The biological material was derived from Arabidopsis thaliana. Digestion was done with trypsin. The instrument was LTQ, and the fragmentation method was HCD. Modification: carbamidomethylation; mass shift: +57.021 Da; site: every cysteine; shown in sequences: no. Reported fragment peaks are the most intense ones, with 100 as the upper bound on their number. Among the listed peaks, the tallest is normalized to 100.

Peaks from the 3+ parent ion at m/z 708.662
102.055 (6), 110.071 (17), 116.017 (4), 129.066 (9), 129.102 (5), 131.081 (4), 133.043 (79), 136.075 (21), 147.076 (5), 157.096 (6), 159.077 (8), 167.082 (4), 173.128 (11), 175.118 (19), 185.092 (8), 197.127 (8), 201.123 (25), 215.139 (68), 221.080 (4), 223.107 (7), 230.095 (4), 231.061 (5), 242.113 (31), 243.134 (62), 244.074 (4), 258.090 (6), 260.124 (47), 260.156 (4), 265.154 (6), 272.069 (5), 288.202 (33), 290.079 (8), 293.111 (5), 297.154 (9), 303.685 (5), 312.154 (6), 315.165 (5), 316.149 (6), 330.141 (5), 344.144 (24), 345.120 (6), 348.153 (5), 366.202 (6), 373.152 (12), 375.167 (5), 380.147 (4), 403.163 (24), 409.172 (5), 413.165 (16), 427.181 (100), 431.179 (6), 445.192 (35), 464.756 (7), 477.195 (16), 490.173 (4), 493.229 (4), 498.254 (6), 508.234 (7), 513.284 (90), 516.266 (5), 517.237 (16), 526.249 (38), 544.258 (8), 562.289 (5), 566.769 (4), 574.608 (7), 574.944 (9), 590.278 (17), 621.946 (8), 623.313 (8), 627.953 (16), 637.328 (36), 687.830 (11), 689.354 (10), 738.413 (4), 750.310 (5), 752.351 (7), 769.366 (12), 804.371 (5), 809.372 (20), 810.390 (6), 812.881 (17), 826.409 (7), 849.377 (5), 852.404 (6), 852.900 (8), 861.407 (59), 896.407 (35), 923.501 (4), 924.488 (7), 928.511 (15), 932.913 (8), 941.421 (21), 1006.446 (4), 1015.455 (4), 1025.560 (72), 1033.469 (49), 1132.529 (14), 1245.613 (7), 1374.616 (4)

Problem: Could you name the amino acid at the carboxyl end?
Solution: Arginine, i.e. R.

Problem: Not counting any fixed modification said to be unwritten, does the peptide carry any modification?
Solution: Yes, it carries deamidation on N13.

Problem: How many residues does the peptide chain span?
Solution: 18 residues in total.

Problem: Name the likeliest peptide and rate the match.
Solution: IECPSYELVHSGN[+0.9840]GYEIR (confidence 99%)

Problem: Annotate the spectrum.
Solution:
- imm. E, 102.055
- imm. H, 110.071
- imm. C(cam), 133.043
- imm. Y, 136.075
- y1, 175.118
- a2, 215.139
- b2, 243.134
- y2, 288.202
- int(PSY-H2O), 330.141
- int(CPS), 345.120
- int(PSY), 348.153
- a3, 375.167
- int(SYE), 380.147
- b3, 403.163
- int(PSYE), 477.195
- int(SYEL), 493.229
- y9-H2O^2, 508.234
- y9^2, 517.237
- y10^2, 566.769
- y15^3, 574.608
- y15^3 isotope, 574.944
- int(PSYEL), 590.278
- y11^2, 623.313
- y16^3, 627.953
- y5, 637.328
- y12^2, 687.830
- b6, 750.310
- y6, 752.351
- y13^2, 769.366
- y14-NH3^2, 804.371
- y7, 809.372
- y14^2, 812.881
- y15-H2O^2, 852.404
- y15-NH3^2, 852.900
- y15^2, 861.407
- y8, 896.407
- y16-NH3^2, 932.913
- y16^2, 941.421
- y9-H2O, 1015.455
- y9, 1033.469
- y10, 1132.529
- y11, 1245.613